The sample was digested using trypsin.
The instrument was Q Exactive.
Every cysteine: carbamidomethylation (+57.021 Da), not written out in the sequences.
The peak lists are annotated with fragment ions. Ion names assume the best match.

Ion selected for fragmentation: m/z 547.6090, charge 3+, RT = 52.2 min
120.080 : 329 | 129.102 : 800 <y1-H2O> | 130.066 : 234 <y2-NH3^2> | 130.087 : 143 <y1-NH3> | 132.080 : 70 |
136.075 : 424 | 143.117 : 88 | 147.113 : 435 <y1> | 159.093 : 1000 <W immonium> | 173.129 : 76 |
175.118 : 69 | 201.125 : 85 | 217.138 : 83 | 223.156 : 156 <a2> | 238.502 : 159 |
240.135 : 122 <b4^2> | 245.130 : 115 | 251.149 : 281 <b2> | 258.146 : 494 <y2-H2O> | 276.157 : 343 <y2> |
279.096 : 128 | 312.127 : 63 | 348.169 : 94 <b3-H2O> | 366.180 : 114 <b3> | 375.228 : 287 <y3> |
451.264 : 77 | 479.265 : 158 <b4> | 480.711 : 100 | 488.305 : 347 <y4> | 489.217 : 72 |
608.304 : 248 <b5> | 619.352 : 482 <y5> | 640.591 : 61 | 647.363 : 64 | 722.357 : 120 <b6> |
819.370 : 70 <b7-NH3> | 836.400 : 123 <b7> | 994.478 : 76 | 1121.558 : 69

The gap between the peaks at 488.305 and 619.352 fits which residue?
With a residue mass of 131.040, methionine (M) matches the gap of 131.047.

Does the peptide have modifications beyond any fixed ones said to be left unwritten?
No.

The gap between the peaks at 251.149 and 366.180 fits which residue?
The gap is 115.031, which matches aspartate (D), residue mass 115.027.

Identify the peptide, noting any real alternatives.
HLDLENNWMLVEK [near certain, 99%]

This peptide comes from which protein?
Adenosine kinase (Adk, Q64640), residues 165 to 177.